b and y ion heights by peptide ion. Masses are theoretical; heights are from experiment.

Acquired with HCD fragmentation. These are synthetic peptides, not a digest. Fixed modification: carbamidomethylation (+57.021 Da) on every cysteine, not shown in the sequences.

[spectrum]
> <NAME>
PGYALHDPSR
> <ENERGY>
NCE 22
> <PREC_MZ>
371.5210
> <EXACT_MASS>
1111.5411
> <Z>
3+
155.081/15 [b2]  175.119/11 [y1]  306.148/25 [y5++]  318.145/6 [b3]  320.166/29 [b6++]  359.204/100 [y3]  377.680/74 [b7++]  389.182/21 [b4]
398.209/8 [y7++]  479.741/19 [y8++]  502.266/14 [b5]  508.251/98 [y9++]  611.290/13 [y5]

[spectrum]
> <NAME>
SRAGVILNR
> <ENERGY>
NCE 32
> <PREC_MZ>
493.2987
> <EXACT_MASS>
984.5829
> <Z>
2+
175.119/72 [y1]  244.140/20 [b2]  289.162/8 [y2]  292.679/1 [b6++]  315.178/4 [b3]  372.199/2 [b4]  402.246/18 [y3]  449.783/8 [y8++]
471.267/29 [b5]  515.330/37 [y4]  584.352/55 [b6]  614.398/9 [y5]  671.420/48 [y6]  697.436/34 [b7]  742.457/100 [y7]  811.478/39 [b8]

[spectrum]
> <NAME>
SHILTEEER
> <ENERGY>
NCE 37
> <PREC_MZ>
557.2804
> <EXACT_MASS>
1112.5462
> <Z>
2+
175.119/13 [y1]  225.098/100 [b2]  304.162/15 [y2]  338.182/26 [b3]  433.204/6 [y3]  445.235/1 [y7++]  451.266/1 [b4]  513.764/3 [y8++]
552.314/1 [b5]  562.247/4 [y4]  663.294/19 [y5]  776.378/55 [y6]  889.463/52 [y7]

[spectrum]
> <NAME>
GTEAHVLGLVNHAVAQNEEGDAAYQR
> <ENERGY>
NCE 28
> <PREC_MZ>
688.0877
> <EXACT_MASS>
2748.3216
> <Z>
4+
159.076/5 [b2]  175.119/11 [y1]  303.178/12 [y2]  304.661/4 [y5++]  466.241/50 [y3]  533.286/7 [b16+++]  537.278/63 [y4]  571.301/9 [b17+++]
608.315/49 [y5]  614.315/17 [b18+++]  614.825/9 [b12++]  650.344/23 [b13++]  657.329/5 [b19+++]  699.878/55 [b14++]  723.342/26 [y6]  735.397/42 [b15++]
738.358/9 [b22+++]  780.363/100 [y7]  799.426/75 [b16++]  856.447/63 [b17++]  909.406/46 [y8]  920.969/49 [b18++]  985.490/6 [b19++]  1038.449/7 [y9]
1071.514/8 [b21++]

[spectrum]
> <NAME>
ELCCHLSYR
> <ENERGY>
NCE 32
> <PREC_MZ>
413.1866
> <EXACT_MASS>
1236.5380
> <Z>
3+
175.119/30 [y1]  243.134/1 [b2]  338.182/87 [y2]  418.198/47 [y6++]  425.214/94 [y3]  498.213/59 [y7++]  538.298/100 [y4]  554.755/3 [y8++]
675.357/54 [y5]  835.388/10 [y6]  995.419/1 [y7]

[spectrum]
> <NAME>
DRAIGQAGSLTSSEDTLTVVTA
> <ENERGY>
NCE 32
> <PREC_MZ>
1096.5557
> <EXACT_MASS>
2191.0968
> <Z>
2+
191.103/37 [y2]  272.135/10 [b2]  290.171/11 [y3]  343.172/10 [b3]  456.257/68 [b4]  513.278/20 [b5]  535.783/16 [b11++]  641.337/56 [b6]
687.336/10 [b14++]  712.374/60 [b7]  744.850/25 [b15++]  769.395/25 [b8]  795.374/100 [b16++]  856.427/42 [b9]  902.440/39 [b18++]  969.511/93 [b10]
1070.559/78 [b11]  1157.591/46 [b12]  1244.623/18 [b13]  1373.666/24 [b14]  1488.693/23 [b15]

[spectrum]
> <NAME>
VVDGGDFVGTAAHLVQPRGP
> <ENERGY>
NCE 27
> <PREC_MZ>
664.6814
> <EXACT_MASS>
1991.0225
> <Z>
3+
199.144/16 [b2]  314.171/1 [b3]  371.193/1 [b4]  426.246/4 [y4]  554.305/3 [y5]  573.823/1 [y11++]  602.333/7 [y12++]  651.867/5 [y13++]
653.373/2 [y6]  725.402/6 [y14++]  766.457/2 [y7]  782.915/1 [y15++]  811.426/6 [y16++]  839.937/7 [y17++]  897.450/100 [y18++]  903.516/2 [y8]
946.984/8 [y19++]  974.553/1 [y9]  1045.590/1 [y10]  1203.659/2 [y12]

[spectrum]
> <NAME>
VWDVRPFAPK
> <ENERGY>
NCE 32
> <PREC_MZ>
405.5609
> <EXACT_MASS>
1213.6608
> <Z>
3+
147.113/21 [y1]  244.166/100 [y2]  280.166/1 [y5++]  286.155/8 [b2]  315.203/9 [y3]  358.216/2 [y6++]  401.182/2 [b3]  407.750/75 [y7++]
462.271/1 [y4]  465.264/42 [y8++]  486.259/1 [b8++]  558.303/46 [y9++]  559.324/14 [y5]  715.425/5 [y6]  814.493/9 [y7]  929.520/11 [y8]
971.510/1 [b8]

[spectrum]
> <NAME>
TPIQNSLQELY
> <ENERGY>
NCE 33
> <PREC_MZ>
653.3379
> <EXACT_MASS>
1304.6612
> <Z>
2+
182.081/100 [y1]  295.165/28 [y2]  440.250/15 [b4]  641.325/38 [b6]  754.409/33 [b7]  994.484/17 [y8]  1011.511/50 [b9]

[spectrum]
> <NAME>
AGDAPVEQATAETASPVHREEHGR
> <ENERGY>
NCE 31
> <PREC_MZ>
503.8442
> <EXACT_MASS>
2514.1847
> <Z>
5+
129.066/9 [b2]  175.119/17 [y1]  244.093/25 [b3]  315.130/11 [b4]  369.199/9 [y3]  372.860/20 [y9+++]  392.196/7 [y6++]  401.871/12 [y10+++]
425.550/3 [y11+++]  459.232/14 [y12+++]  460.726/17 [y7++]  502.247/12 [y13+++]  510.260/12 [y8++]  525.926/9 [y14+++]  558.786/100 [y9++]  559.608/9 [y15+++]
583.287/8 [y16+++]  602.302/78 [y10++]  637.821/72 [y11++]  688.345/90 [y12++]  752.866/57 [y13++]  768.352/9 [b8]  788.385/37 [y14++]  838.909/11 [y15++]
874.427/8 [y16++]